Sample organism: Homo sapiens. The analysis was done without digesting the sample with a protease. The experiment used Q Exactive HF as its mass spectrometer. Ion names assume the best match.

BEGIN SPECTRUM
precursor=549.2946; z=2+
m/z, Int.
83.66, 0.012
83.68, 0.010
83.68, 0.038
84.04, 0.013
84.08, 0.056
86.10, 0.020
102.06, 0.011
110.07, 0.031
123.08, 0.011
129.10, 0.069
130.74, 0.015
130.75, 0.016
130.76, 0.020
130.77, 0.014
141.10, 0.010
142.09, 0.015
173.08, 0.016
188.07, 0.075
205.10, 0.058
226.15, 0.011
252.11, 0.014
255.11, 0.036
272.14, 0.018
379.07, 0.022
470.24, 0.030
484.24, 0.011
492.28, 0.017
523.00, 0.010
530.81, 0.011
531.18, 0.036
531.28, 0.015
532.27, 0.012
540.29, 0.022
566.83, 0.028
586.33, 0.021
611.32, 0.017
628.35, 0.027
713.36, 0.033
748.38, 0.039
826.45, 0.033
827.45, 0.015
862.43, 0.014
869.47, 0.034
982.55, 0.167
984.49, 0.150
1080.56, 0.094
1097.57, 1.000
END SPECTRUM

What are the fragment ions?
imm(L/I)	86.10
imm(H)	110.07
b(2)-NH3+	255.11
b(2)+	272.14
y(4)+	470.24
parent-H2O++	540.29
b(5)-NH3+	611.32
b(5)+	628.35
y(6)+	713.36
b(6)-NH3+	748.38
y(7)+	826.45
b(7)-NH3+	862.43
y(8)+	982.55
parent+	1097.57

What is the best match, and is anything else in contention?
1) DRLSRHNSI | firm, 99%